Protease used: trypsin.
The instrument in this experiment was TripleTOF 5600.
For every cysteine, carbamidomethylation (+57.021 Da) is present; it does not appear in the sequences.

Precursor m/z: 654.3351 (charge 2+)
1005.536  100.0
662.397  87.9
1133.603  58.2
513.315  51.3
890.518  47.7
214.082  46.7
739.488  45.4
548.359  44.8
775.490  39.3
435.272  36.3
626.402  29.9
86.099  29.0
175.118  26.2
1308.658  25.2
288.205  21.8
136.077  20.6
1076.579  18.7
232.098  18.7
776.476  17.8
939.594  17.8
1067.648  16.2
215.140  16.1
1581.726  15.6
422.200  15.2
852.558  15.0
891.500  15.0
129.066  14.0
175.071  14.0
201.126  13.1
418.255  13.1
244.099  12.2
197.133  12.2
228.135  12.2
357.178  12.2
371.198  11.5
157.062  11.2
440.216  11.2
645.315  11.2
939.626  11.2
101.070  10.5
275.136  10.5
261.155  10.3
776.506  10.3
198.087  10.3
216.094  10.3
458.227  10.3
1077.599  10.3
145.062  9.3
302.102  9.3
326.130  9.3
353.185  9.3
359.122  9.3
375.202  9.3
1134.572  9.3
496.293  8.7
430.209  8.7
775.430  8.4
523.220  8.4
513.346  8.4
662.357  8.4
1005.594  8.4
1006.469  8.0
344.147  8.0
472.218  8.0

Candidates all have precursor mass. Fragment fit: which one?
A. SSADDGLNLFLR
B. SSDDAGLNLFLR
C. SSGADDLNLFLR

C, that is, SSGADDLNLFLR.

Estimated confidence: 0.99
Matched peaks:
86.10	immonium L/I
101.07	int GA-CO
129.07	int GA
145.06	int SG
157.06	b2-H2O
175.07	b2
175.12	y1
214.08	b3-H2O
228.14	int LN
232.10	b3
288.21	y2
302.10	int ADD
344.15	int DDL
359.12	int GADD
375.20	int NLF
418.26	y3-NH3
435.27	y3
548.36	y4
645.32	precursor-H2O²⁺
662.40	y5
775.49	y6
890.52	y7
1005.54	y8
1076.58	y9
1133.60	y10